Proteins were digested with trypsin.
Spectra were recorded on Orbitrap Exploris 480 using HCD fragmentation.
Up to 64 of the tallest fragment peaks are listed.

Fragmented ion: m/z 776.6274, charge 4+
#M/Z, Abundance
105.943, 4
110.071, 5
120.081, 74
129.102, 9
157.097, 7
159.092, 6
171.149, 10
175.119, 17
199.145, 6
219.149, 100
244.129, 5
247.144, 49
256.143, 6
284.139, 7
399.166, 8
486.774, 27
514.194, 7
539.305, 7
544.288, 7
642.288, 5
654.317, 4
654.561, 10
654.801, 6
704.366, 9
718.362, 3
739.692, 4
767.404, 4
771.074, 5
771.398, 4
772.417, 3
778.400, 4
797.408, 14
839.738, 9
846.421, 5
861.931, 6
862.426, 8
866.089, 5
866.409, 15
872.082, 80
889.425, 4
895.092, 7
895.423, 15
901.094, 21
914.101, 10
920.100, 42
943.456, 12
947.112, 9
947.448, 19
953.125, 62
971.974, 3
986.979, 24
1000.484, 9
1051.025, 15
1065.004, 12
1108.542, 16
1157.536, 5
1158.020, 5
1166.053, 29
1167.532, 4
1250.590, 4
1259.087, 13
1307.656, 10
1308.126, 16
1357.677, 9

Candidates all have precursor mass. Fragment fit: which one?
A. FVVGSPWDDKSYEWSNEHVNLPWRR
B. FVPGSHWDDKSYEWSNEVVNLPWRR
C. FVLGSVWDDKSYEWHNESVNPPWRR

A, sequence FVVGSPWDDKSYEWSNEHVNLPWRR. Counting the matched b and y ions gives 17 for A, 4 for B and 4 for C.

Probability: 99%
Ion assignments:
  175.119 y1
  539.305 y8(2+)
  704.366 y11(2+)
  797.408 y12(2+)
  861.931 y13(2+)
  943.456 y14(2+)
  986.979 y15(2+)
  1051.025 y16(2+)
  1108.542 y17(2+)
  1166.053 y18(2+)
  1259.087 y19(2+)
  839.738 y19(3+)
  872.082 y20(3+)
  901.094 y21(3+)
  920.100 y22(3+)
  953.125 y23(3+)
  247.144 b2
  1157.536 y18-NH3(2+)
  1250.590 y19-NH3(2+)
  219.149 a2
  129.102 internal VG-CO
  157.097 internal VG
  171.149 internal VV-CO
  199.145 internal VV
  244.129 internal DK
  256.143 internal PW-CO
  284.139 internal PW
  399.166 internal PWD
  514.194 internal PWDD
  642.288 internal PWDDK
  110.071 H immonium
  120.081 F immonium
  159.092 W immonium
  862.426 y13(2+)+i